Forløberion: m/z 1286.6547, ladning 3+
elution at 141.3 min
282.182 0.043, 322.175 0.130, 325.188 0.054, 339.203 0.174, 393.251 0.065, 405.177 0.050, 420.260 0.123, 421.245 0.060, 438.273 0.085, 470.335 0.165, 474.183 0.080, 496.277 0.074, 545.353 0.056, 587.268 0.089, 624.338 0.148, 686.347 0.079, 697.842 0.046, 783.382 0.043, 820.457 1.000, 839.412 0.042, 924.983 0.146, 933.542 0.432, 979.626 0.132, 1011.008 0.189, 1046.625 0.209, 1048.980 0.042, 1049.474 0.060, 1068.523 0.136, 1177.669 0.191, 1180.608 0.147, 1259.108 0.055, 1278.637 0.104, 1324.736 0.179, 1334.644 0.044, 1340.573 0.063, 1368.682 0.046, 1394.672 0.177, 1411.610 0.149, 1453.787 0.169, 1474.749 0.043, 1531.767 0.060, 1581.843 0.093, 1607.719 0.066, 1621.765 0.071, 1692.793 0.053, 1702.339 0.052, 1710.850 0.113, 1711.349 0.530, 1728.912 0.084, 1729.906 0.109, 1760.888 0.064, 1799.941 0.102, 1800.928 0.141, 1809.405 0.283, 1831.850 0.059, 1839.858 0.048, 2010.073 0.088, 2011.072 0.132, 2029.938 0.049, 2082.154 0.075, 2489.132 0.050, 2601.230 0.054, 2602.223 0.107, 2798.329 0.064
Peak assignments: y(4) at 496.28, y(6) +GA at 624.34, y(8) +PV at 820.46, y(9) +L at 933.54, y(10) +I at 1046.63, y(11) +M at 1177.67, y(12) +F at 1324.74, y(13) +E at 1453.79, y(14) +Q at 1581.84, y(15) +F at 1728.91, y(16) +A at 1799.94, y(18) +PI at 2010.07, y(32)++ at 1710.85, b(3) +QLP at 339.20, b(4) +V at 438.27, y(32)-NH3++ at 1702.34, b(3)-NH3 at 322.18, b(4)-H2O at 420.26, b(4)-NH3 at 421.25, b(18)-NH3 at 1831.85, b(24)-NH3++ at 1259.11, int(API) at 282.18, int(PVGA) at 325.19, int(FQE) at 405.18, int(PMMN) at 474.18, int(PMMNI) at 587.27, y(15) iso1 at 1729.91, y(18) iso1 at 2011.07
Proposed sequence: QLPVPMMNIVNGGSHSDAPIAFQEFMILPVGATTFK, highly likely
Elemental formula: C175H273N43O49S3 | Calculated mass: 3856.9354 Da | Mass error: +1.8 ppm | Share of listed intensity explained: 53% | Bond coverage: 14 of 35 | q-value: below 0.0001 | Precursor neutral mass: 3856.942 Da

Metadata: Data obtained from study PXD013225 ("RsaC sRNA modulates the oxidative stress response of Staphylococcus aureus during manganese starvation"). Biological source: Staphylococcus aureus. Sample conditions: material: cytoplasmic proteins; method: label-free nanoLC-MS/MS. Protease for the digest: trypsin.